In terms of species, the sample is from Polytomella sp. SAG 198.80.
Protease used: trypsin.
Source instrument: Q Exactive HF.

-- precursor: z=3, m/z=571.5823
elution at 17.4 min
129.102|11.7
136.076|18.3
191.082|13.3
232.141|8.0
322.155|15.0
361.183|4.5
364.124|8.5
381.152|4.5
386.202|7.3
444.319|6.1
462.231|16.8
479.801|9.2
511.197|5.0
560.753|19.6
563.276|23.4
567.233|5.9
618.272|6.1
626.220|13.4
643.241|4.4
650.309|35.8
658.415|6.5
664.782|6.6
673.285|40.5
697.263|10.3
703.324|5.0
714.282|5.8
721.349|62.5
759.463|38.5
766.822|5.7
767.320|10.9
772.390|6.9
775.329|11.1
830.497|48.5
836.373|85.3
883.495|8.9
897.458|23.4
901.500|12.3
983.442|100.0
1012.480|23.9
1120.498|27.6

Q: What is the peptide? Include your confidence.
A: YWQDHFDASTTEGR
Confidence: 99%

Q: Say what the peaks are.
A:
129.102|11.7 [unassigned]
136.076|18.3 [imm Y]
191.082|13.3 [unassigned]
232.141|8.0 [y2]
322.155|15.0 [a2]
361.183|4.5 [y3]
364.124|8.5 [unassigned]
381.152|4.5 [internal QDH]
386.202|7.3 [unassigned]
444.319|6.1 [unassigned]
462.231|16.8 [y4]
479.801|9.2 [unassigned]
511.197|5.0 [unassigned]
560.753|19.6 [y10²⁺]
563.276|23.4 [y5]
567.233|5.9 [internal WQDH]
618.272|6.1 [y11²⁺]
626.220|13.4 [unassigned]
643.241|4.4 [unassigned]
650.309|35.8 [y6]
658.415|6.5 [unassigned]
664.782|6.6 [unassigned]
673.285|40.5 [y12-H2O²⁺]
697.263|10.3 [unassigned]
703.324|5.0 [unassigned]
714.282|5.8 [unassigned]
721.349|62.5 [y7]
759.463|38.5 [unassigned]
766.822|5.7 [y13-NH3²⁺]
767.320|10.9 [unassigned]
772.390|6.9 [unassigned]
775.329|11.1 [y13²⁺]
830.497|48.5 [unassigned]
836.373|85.3 [y8]
883.495|8.9 [unassigned]
897.458|23.4 [unassigned]
901.500|12.3 [unassigned]
983.442|100.0 [y9]
1012.480|23.9 [unassigned]
1120.498|27.6 [y10]

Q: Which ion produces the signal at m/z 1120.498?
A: The peak at m/z 1120.498 is the ion y10, which here means the last 10 residues (HFDASTTEGR), charge 1+.

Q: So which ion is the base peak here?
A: The peak at m/z 983.442 belongs to y9, i.e. the last 9 residues (FDASTTEGR), charge 1+.